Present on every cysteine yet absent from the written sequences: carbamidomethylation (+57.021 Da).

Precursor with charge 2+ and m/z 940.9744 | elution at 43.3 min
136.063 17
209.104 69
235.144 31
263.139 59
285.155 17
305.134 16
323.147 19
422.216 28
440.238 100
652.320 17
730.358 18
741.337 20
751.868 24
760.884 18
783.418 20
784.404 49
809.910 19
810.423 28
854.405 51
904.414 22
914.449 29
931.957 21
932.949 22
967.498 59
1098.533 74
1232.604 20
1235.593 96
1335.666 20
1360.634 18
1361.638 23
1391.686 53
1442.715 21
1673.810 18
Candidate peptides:
1) YVVQGVHMIIEGDHQR (0.99)
Calculated monoisotopic mass: 1879.9363 Da
Share of listed intensity explained: 63%
Backbone bonds with an ion: 8 of 15
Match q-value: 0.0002
Stretches of unproven order: Y1-V2, V3-Q4, G5-V6, E11-D13, H14-R16
Explained peaks: 440.238 (y3), 1235.593 (y10), 1098.533 (y9), 263.139 (b2), 967.498 (y8), 1391.686 (y12), 854.405 (y7), 235.144 (a2), 914.449 (b8), 422.216 (int(QGVH)), 751.868 (y13-NH3²⁺), 931.957 (prec-H2O²⁺), 783.418 (b7), 741.337 (y6), 809.910 (y14²⁺), 285.155 (int(VQG))

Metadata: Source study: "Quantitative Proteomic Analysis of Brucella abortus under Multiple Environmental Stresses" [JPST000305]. Species: Brucella abortus. Protein cleavage by trypsin. Instrument | Q Exactive.